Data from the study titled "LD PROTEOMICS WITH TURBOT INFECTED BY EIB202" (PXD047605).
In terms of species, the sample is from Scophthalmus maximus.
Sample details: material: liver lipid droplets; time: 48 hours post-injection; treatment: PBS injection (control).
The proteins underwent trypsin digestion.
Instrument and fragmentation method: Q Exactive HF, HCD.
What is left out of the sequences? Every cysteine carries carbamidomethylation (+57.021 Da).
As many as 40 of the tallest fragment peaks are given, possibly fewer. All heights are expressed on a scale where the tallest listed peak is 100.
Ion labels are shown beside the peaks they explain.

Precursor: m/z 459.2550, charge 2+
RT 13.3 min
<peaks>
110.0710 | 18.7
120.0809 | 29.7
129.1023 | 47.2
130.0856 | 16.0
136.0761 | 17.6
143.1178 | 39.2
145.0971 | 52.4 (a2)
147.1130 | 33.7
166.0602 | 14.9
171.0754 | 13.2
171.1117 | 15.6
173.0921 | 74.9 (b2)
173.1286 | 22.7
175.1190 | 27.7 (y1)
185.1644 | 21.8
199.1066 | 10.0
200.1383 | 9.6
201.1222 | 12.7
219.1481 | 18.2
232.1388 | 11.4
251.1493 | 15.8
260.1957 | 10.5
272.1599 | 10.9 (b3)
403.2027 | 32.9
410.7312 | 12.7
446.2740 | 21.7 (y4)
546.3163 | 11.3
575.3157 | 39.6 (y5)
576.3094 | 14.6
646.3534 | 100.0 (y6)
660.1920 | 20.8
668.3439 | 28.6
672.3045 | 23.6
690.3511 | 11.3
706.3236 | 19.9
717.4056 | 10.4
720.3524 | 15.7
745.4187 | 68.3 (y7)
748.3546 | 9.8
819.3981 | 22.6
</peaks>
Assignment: TAVAEALSR, probability 0.99
Monoisotopic mass: 916.4978 Da
Share of listed intensity explained: 39%
Bond coverage: 5 of 8
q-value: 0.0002
Measured neutral mass: 916.495 Da
Order not shown by the fragments: T1-A2, A6-S8